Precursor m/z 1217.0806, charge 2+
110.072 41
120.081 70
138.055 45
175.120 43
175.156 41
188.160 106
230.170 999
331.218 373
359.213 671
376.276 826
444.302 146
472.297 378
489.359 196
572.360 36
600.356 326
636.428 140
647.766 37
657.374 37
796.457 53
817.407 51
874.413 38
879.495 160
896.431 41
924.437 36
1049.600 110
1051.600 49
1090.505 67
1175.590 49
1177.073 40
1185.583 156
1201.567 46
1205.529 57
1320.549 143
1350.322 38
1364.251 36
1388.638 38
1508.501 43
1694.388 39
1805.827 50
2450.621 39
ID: [+229.1629]-ELQGC[+57.0215]GTDDDVAM[+15.9949]C[+57.0215]FIK[+229.1629]
Certainty: 99%
Mods: a TMT 6/10/11-plex tag on the N-terminus, carbamidomethylation on C5, oxidation on M13, carbamidomethylation on C14 and a TMT 6/10/11-plex tag on K17; Formula: C96[13C]8H167N23[15N]2O35S3; Error: +1.6 ppm; Matched intensity: 82%; Bond coverage: 12 of 16; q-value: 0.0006; Protein: Obscurin (Obscn, A2AAJ9); Species: Mus musculus; Order not fixed by the main ion series: G6-D8, V11-M13
Marked peaks:
110.072 41 ?
120.081 70 immonium F
138.055 45 ?
175.120 43 ?
175.156 41 ?
188.160 106 ?
230.170 999 intact tag
331.218 373 a1
359.213 671 b1
376.276 826 y1
444.302 146 a2
472.297 378 b2
489.359 196 y2
572.360 36 a3
600.356 326 b3
636.428 140 y3
647.766 37 ?
657.374 37 b4
796.457 53 y4
817.407 51 b5
874.413 38 ?
879.495 160 y5-CH4SO
896.431 41 ?
924.437 36 ?
1049.600 110 y7-CH4SO
1051.600 49 ?
1090.505 67 b8
1175.590 49 ?
1177.073 40 ?
1185.583 156 ?
1201.567 46 ?
1205.529 57 b9
1320.549 143 b10
1350.322 38 ?
1364.251 36 ?
1388.638 38 ?
1508.501 43 ?
1694.388 39 ?
1805.827 50 ?
2450.621 39 ?

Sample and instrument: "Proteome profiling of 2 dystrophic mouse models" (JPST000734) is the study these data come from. organism=Mus musculus. Sample conditions: strain: C57BL/6 background; material: tibialis anterior muscle; health: mixed: healthy and Duchenne muscular dystrophy models; time: 80 weeks of age; multiplexed genotypes: wild type, mdx, mdx52 (3 mice each); fraction: IEF fraction 09. Protease for the digest: trypsin. Instrument used: Q Exactive. Fragmentation used: HCD.